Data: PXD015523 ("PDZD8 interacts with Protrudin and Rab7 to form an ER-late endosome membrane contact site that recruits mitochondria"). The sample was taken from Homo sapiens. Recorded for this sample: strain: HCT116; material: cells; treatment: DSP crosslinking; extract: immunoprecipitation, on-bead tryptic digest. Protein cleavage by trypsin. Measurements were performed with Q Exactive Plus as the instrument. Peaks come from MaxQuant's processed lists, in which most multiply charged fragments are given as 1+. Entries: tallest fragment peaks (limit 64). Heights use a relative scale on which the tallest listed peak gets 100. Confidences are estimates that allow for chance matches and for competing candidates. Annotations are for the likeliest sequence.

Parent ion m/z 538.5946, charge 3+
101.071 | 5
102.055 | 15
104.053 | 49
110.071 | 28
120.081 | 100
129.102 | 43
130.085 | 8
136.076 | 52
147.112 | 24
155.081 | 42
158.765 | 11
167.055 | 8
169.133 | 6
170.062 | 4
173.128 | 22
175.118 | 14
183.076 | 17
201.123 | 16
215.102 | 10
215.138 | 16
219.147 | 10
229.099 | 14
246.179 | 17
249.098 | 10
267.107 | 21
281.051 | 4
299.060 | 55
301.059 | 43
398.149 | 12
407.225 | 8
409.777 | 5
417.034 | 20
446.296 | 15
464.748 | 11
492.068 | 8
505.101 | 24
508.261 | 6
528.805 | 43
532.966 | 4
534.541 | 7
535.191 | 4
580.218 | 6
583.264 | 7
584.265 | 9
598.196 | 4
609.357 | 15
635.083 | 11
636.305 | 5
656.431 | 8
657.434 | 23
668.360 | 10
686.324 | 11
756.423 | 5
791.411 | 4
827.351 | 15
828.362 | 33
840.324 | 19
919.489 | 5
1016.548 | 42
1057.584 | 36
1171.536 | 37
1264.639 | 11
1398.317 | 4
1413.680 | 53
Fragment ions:
147.112 → y1+ +K
246.179 → y2+ +V
173.128 → y3++ +V
446.296 → y4+ +T
609.357 → y5+ +Y
756.423 → y6+ +F
919.489 → y7+ +Y
1016.548 → y8+ +P
1413.680 → y11+ +MEH
129.102 → y1-H2O+
130.085 → y1-NH3+
215.138 → y4-NH3++
1264.639 → y10-H2O+
183.076 → b2-H2O+
580.218 → b5-H2O+
840.324 → b7-H2O+
102.055 → a1+
201.123 → internal TV
249.098 → internal EH-H2O
267.107 → internal EH
398.149 → internal MEH
104.053 → immonium M
110.071 → immonium H
120.081 → immonium F
136.076 → immonium Y
First choice: EAMEHPYFYTVVK
Match confidence: confident
PTMs: none
Elemental formula: C76H108N16O21S
Precursor error: +1.5 ppm
Share of listed intensity explained: 52%
Cleavages seen: 9 of 12
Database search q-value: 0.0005
Order not fixed by the main ion series: E1-A2, M3-H5